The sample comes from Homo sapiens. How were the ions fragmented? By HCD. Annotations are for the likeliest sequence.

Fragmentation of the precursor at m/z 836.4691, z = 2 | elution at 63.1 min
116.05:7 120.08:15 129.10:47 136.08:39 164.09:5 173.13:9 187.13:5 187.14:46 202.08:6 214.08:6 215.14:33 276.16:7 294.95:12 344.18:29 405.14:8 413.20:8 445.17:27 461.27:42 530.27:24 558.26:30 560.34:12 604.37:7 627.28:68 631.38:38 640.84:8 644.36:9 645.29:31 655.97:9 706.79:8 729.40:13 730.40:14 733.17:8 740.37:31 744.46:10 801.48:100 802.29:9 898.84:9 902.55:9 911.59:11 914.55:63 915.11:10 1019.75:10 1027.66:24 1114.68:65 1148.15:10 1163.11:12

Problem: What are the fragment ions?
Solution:
276.16 → y2
461.27 → y4
560.34 → y5
631.38 → y6
744.46 → y7
801.48 → y8
1114.68 → y11
445.17 → b3
558.26 → b4
645.29 → b5
129.10 → y1-H2O
627.28 → b5-H2O
740.37 → b6-H2O
530.27 → a4

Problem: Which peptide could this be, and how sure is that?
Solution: {"(ac)-IEC(cam)ISLIGLAVGKEK": "almost certain"}

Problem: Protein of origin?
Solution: Importin-5 (IPO5, O00410), residues 558 to 572.

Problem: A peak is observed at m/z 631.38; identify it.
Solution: The peak at m/z 631.38 is y6: the last 6 residues (AVGKEK), charge 1+.